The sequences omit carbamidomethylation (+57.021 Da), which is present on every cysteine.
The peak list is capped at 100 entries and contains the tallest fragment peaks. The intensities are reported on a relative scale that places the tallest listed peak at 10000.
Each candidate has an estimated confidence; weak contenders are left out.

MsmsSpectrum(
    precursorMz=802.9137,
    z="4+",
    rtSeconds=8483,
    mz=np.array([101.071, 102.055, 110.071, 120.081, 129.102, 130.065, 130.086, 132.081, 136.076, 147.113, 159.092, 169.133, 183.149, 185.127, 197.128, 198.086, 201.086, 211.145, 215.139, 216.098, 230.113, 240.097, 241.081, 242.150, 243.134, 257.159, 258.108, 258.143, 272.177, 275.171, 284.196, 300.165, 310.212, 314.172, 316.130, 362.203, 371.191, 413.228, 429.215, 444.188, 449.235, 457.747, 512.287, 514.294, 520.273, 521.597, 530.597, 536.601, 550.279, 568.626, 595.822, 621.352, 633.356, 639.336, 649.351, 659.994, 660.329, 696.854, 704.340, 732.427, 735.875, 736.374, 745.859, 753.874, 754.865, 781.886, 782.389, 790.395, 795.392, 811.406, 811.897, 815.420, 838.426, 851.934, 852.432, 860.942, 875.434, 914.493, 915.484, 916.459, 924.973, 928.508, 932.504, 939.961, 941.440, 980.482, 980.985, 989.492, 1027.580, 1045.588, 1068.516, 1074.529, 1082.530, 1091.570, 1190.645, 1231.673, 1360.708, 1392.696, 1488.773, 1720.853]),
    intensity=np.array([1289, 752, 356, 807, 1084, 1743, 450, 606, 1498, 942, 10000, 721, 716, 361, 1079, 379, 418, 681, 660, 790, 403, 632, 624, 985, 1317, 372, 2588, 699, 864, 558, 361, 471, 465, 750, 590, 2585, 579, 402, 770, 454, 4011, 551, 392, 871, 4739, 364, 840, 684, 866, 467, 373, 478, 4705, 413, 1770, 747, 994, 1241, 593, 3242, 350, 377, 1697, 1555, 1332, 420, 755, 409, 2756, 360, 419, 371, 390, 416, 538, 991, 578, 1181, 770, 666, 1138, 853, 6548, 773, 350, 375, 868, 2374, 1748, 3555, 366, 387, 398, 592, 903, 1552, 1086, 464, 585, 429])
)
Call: VPIMAHPPAIYSDNTLQEWLEAVLASSQK (99%)
Modified residues: none
Elemental formula: C145H226N36O44S
Share of listed intensity explained: 82%
Cleavages seen: 22 of 28
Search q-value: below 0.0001
Source protein: Protein FAM151A (Fam151a, Q8QZW3)
Location: 114-142
Species: Mus musculus
Stretches of unproven order: V1-P2, M4-A5, P7-A9, T15-L16, E21-A22
Fragment annotation:
y1	147.113
y2	275.171
y3	362.203
y4	449.235
y5	520.273
y6	633.356
y7	732.427
y9	932.504
y10	1045.588
y11	1231.673
y12	1360.708
y13	1488.773
b2	197.128
b3	310.212
b5	512.287
b6	649.351
b9	914.493
b9 2+	457.747
b10	1027.580
b10 2+	514.294
b11	1190.645
b11 2+	595.822
b12 2+	639.336
b13	1392.696
b13 2+	696.854
b14 2+	753.874
b16	1720.853
b16 2+	860.942
b17 2+	924.973
b18 2+	989.492
b19 2+	1082.530
y1-H2O	129.102
y1-NH3	130.086
y2-H2O	257.159
y2-NH3	258.143
y9-NH3	915.484
y13-H2O 2+	735.875
y13-NH3 2+	736.374
b8-H2O 2+	413.228
b15-H2O 2+	795.392
b16-H2O 2+	851.934
b16-NH3 2+	852.432
b17-NH3 2+	916.459
b18-H2O 2+	980.482
b18-NH3 2+	980.985
a2	169.133
a6	621.352
internal-PI-CO	183.149
internal-AI	185.127
internal-NT-H2O	198.086
internal-EA	201.086
internal-PI	211.145
internal-TL	215.139
internal-NT	216.098
internal-QE-CO	230.113
internal-QE-H2O	240.097
internal-LQ	242.150
internal-LE	243.134
internal-QE	258.108
internal-AVL	284.196
internal-LEA	314.172
internal-EW	316.130
internal-LQE	371.191
internal-EWL	429.215
internal-QEW	444.188
internal-PIMAH	550.279
immonium Q	101.071
immonium E	102.055
immonium H	110.071
immonium Y	136.076
immonium W	159.092

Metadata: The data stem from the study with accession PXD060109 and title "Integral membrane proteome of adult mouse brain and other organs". Source organism: Mus musculus. Experimental condition: genotype: wild type; material: kidney; extract: integral membrane fraction (carbonate-extracted); time: adult. Protease for the digest: trypsin.